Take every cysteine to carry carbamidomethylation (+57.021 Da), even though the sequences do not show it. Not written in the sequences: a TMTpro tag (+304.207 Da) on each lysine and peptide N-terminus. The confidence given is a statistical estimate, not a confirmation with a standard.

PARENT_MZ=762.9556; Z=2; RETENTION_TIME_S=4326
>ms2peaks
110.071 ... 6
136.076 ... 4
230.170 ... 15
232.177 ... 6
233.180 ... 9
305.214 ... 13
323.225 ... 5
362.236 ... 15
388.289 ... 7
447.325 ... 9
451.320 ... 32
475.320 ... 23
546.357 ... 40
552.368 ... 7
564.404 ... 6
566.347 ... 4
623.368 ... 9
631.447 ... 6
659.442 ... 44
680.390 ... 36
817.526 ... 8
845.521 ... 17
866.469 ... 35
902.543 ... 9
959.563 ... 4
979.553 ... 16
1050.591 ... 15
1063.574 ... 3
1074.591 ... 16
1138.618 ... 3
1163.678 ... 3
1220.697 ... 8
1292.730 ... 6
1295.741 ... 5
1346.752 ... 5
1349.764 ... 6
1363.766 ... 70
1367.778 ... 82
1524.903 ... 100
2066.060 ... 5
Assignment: GIALWGGDK (99%)
Modifications: only the fixed ones
Elemental formula: C58[13C]14H115N13[15N]4O18
Bonds covered: 8 of 8
Protein match: Eukaryotic translation initiation factor 3 subunit B (Eif3b, Q4G061)
Position in protein: 339-347
Peak identities:
cleaved tag: 305.214
b1: 362.236
a2: 447.325
y1: 451.320
b2: 475.320
b3: 546.357
y2: 566.347
y3: 623.368
a4: 631.447
b4: 659.442
y4: 680.390
a5: 817.526
b5: 845.521
y5: 866.469
b6: 902.543
b7: 959.563
y6: 979.553
y7: 1050.591
b8: 1074.591
y8: 1163.678
parent: 1524.903

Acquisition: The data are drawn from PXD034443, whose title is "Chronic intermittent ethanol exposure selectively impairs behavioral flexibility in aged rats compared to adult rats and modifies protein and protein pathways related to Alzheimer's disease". Organism(s): Rattus norvegicus. Experimental condition: material: hippocampus; time: aged (70 weeks old at start); tmt mix: ethanol gavage and water gavage rats; fraction: 15. The digest was prepared with trypsin. Analysis was carried out on Q Exactive HF.